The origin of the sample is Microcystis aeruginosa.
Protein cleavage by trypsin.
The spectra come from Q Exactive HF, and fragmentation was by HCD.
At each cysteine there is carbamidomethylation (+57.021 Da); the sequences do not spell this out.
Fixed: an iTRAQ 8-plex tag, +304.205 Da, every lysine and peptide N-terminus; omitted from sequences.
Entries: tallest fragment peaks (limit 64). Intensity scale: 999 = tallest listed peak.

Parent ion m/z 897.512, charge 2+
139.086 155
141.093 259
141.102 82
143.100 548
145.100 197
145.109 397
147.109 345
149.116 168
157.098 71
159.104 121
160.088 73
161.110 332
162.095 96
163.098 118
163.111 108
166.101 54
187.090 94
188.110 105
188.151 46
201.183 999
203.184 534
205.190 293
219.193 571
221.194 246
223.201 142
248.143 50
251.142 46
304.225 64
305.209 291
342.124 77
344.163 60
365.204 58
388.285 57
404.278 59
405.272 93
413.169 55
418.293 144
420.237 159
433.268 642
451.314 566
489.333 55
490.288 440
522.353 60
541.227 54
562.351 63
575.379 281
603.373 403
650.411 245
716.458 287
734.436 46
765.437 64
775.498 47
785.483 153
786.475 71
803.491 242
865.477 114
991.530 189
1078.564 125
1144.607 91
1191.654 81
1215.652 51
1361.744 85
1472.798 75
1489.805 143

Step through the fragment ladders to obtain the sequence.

The precursor ion at m/z 897.512 carries charge 2+, so its neutral mass is 1793.009 Da.

y ions read from the C-terminal end; the starting point is water plus a proton (19.018):
y1 451.314: +432.296 = K(+304.21)
y3 650.411: +199.097 = a mass that would fit A + Q
y4 765.437: +115.026 = D
y6 991.530: +226.093 = a mass that would fit E + P
y7 1078.564: +87.034 = S
y8 1191.654: +113.090 = L/I
y10 1361.744: +170.090 = a mass that would fit A + V, or G + L/I
End of the y ladder to MH+: 432.27 = Q with the terminal +304.21

Reading the b ions from the N-terminus, with a proton (1.007) as the start:
b1 433.268: +432.261 = Q with the terminal +304.21
b2 490.288: +57.020 = G
b3 603.373: +113.085 = L/I
b4 716.458: +113.085 = L/I
b5 803.491: +87.033 = S
b? 1144.607: +341.116 = a stretch that the mass alone does not identify
b? 1215.652: +71.045 = A
Remaining mass between the last b ion and MH+ - H2O: 560.35 = a mass that would fit K(+304.21) + Q

From b 1215.652, y 451.314 and the neutral mass: 128.06 = Q

These steps get as far as QGLLS(226.093 Da)DAQK, leaving the gaps open. Each L may be isoleucine.

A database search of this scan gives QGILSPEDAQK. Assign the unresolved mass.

Gap 226.093 -> PE (226.095)
Total: 1793.014 Da calculated, 1793.009 Da from the precursor.

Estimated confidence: 99%
Annotation: cleaved tag = 305.209; a1 = 405.272; b1 = 433.268; y1 = 451.314; b2 = 490.288; y2-NH3 = 562.351; a3 = 575.379; b3 = 603.373; y3 = 650.411; b4 = 716.458; y4 = 765.437; a5 = 775.498; b5-H2O = 785.483; b5-NH3 = 786.475; b5 = 803.491; y6 = 991.530; y7 = 1078.564; b8 = 1144.607; y8 = 1191.654; b9 = 1215.652; y10 = 1361.744